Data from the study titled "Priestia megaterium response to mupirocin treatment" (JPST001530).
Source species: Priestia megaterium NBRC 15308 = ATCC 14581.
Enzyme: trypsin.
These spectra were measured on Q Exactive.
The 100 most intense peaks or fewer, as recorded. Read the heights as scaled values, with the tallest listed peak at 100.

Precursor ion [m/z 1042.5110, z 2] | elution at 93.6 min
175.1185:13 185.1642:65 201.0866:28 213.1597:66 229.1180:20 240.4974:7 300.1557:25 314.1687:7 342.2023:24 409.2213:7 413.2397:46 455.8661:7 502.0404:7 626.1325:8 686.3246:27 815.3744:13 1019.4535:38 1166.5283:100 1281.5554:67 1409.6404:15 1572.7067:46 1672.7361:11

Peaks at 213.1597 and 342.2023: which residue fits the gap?
The match is glutamate (E): gap 129.0426, residue mass 129.0426.

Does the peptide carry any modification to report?
None.

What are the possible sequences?
1) LVEAVYKDFGFENYSFR	99%

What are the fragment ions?
- 175.12: y1 +R
- 409.22: y3 +SF
- 686.32: y5 +NY
- 815.37: y6 +E
- 1019.45: y8 +GF
- 1166.53: y9 +F
- 1281.56: y10 +D
- 1409.64: y11 +K
- 1572.71: y12 +Y
- 213.16: b2 +LV
- 342.20: b3 +E
- 413.24: b4 +A
- 185.16: a2
- 201.09: int EA
- 229.12: int VE
- 300.16: int VEA

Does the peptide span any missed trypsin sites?
1 (after K7).